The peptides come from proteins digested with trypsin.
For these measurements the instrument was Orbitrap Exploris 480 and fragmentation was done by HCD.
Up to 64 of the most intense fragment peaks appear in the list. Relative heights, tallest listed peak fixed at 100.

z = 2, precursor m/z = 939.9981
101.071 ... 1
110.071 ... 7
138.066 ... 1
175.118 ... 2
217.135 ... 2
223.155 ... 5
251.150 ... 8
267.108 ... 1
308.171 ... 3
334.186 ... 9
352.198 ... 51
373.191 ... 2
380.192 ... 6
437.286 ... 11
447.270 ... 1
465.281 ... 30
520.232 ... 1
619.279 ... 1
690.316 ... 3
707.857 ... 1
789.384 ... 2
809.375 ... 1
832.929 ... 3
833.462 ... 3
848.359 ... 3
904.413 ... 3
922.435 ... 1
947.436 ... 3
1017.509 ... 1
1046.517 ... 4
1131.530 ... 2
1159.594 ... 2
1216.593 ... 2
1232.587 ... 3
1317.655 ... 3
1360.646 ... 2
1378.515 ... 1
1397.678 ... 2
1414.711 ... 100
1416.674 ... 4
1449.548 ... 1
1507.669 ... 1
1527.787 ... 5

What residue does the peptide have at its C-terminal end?
R, arginine.

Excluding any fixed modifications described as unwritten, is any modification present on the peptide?
Yes, record carbamidomethylation on C12.

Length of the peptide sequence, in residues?
Number of residues: 16.

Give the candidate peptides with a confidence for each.
ITHIPTGIVVQC[+57.0215]QQER
Assignment confidence: 0.99

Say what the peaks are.
101.071 → immonium Q
110.071 → immonium H
175.118 → y1
223.155 → HI-CO internal
251.150 → HI internal
334.186 → b3-H2O
352.198 → b3
437.286 → a4
447.270 → b4-H2O
465.281 → b4
707.857 → y12^2+
832.929 → y14^2+
848.359 → y6
947.436 → y7
1159.594 → y9
1216.593 → y10
1317.655 → y11
1397.678 → y12-NH3
1414.711 → y12
1527.787 → y13

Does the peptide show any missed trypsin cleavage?
It has none.